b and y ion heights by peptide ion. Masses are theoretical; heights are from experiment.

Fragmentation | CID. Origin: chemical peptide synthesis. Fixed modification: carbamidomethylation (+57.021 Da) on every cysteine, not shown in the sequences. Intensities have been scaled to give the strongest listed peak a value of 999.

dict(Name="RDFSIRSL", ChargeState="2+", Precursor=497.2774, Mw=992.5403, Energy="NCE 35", masses=[219.134, 244.663, 253.622, 272.135, 375.235, 388.214, 419.204, 431.730, 488.319, 506.236, 575.351, 619.320, 722.420, 837.446, 862.453], heights=[139, 70, 46, 372, 46, 999, 70, 674, 697, 139, 116, 349, 651, 232, 46], annotation=["y2", "y4++", "b4++", "b2", "y3", "b6++", "b3", "b7++", "y4", "b4", "y5", "b5", "y6", "y7", "b7"])

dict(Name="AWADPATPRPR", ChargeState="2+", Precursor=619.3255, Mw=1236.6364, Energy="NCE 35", masses=[258.124, 397.735, 444.188, 525.326, 713.325, 794.463, 1063.532], heights=[20, 999, 10, 50, 20, 20, 20], annotation=["b2", "y7++", "b4", "y4", "b7", "y7", "b10"])

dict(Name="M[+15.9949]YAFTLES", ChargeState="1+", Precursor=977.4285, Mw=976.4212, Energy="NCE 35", masses=[311.106, 382.143, 449.224, 529.212, 596.293, 630.259, 667.330, 743.343, 872.386], heights=[40, 120, 20, 130, 140, 140, 50, 480, 999], annotation=["b2", "b3", "y4", "b4", "y5", "b5", "y6", "b6", "b7"])

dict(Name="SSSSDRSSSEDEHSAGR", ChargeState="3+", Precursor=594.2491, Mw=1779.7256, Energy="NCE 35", masses=[175.071, 232.140, 264.138, 303.178, 310.635, 328.659, 354.151, 386.173, 390.210, 441.183, 450.694, 464.162, 494.210, 505.705, 527.268, 537.726, 563.218, 620.263, 627.739, 656.311, 659.293, 696.269, 707.295, 716.806, 739.785, 760.322, 771.338, 775.303, 803.838, 847.354, 881.360, 900.381, 987.413, 1010.402, 1125.429, 1254.472], heights=[116, 43, 101, 232, 159, 290, 29, 159, 825, 101, 145, 14, 174, 101, 348, 101, 767, 58, 29, 87, 290, 362, 116, 174, 246, 261, 130, 116, 999, 130, 72, 101, 29, 87, 348, 203], annotation=["b2", "y2", "y5++", "y3", "b6++", "y6++", "b7++", "y7++", "y4", "b9++", "y8++", "b5", "y9++", "b10++", "y5", "y10++", "b11++", "b6", "b12++", "y6", "y12++", "b13++", "b7", "y13++", "b14++", "y14++", "y7", "b15++", "y15++", "y16++", "b9", "y8", "y9", "b10", "b11", "b12"])

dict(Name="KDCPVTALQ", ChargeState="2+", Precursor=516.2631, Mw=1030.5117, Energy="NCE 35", masses=[147.076, 244.129, 260.160, 331.198, 386.687, 404.160, 432.245, 443.229, 501.213, 531.314, 600.281, 628.366, 701.329, 772.366, 788.397, 885.450, 903.424], heights=[90, 350, 230, 130, 50, 120, 220, 280, 170, 30, 300, 120, 370, 360, 190, 999, 70], annotation=["y1", "b2", "y2", "y3", "b7++", "b3", "y4", "b8++", "b4", "y5", "b5", "y6", "b6", "b7", "y7", "b8", "y8"])

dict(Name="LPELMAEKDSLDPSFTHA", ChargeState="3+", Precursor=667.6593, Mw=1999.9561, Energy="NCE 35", masses=[211.144, 227.114, 328.162, 330.161, 340.187, 387.674, 444.217, 453.271, 475.230, 487.733, 514.260, 545.246, 557.776, 562.262, 584.311, 609.293, 614.318, 655.348, 659.315, 671.832, 673.815, 709.333, 720.358, 763.874, 774.342, 784.391, 831.396, 837.408, 887.426, 895.917, 912.486, 944.443, 956.461, 974.458, 1027.513, 1089.485, 1114.545, 1227.629, 1342.656], heights=[61, 123, 46, 277, 184, 138, 77, 123, 46, 31, 108, 46, 138, 154, 138, 323, 307, 169, 999, 61, 61, 354, 61, 92, 753, 246, 430, 77, 261, 968, 61, 415, 123, 77, 46, 77, 77, 46, 92], annotation=["b2", "y2", "y3", "y6++", "b3", "y7++", "y8++", "b4", "y4", "y9++", "b9++", "y10++", "b10++", "y5", "b5", "y11++", "b11++", "b6", "y6", "b12++", "y12++", "y13++", "b13++", "b14++", "y7", "b7", "y15++", "b15++", "y8", "y16++", "b8", "y17++", "b17++", "y9", "b9", "y10", "b10", "b11", "b12"])

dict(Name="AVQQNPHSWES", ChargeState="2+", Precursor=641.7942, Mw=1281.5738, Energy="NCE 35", masses=[235.092, 299.171, 371.661, 421.172, 427.230, 428.683, 508.204, 524.752, 541.273, 556.741, 589.273, 606.276, 645.263, 742.315, 775.385, 856.358, 862.417, 984.417, 1048.496, 1112.476], heights=[30, 120, 20, 20, 90, 10, 40, 120, 270, 769, 999, 40, 20, 440, 50, 220, 40, 180, 120, 60], annotation=["y2", "b3", "y6++", "y3", "b4", "y7++", "y4", "b9++", "b5", "y9++", "b10++", "y10++", "y5", "y6", "b7", "y7", "b8", "y8", "b9", "y9"])

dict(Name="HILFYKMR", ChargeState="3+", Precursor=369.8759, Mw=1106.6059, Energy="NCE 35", masses=[175.119, 182.621, 217.631, 251.150, 256.155, 299.163, 306.159, 337.687, 364.234, 372.697, 401.734, 429.239, 434.254, 467.254, 485.781, 511.303, 597.318, 674.366, 744.386], heights=[480, 10, 70, 390, 60, 230, 999, 50, 130, 80, 30, 360, 849, 40, 310, 579, 320, 150, 120], annotation=["y1", "b3++", "y3++", "b2", "b4++", "y4++", "y2", "b5++", "b3", "y5++", "b6++", "y6++", "y3", "b7++", "y7++", "b4", "y4", "b5", "y5"])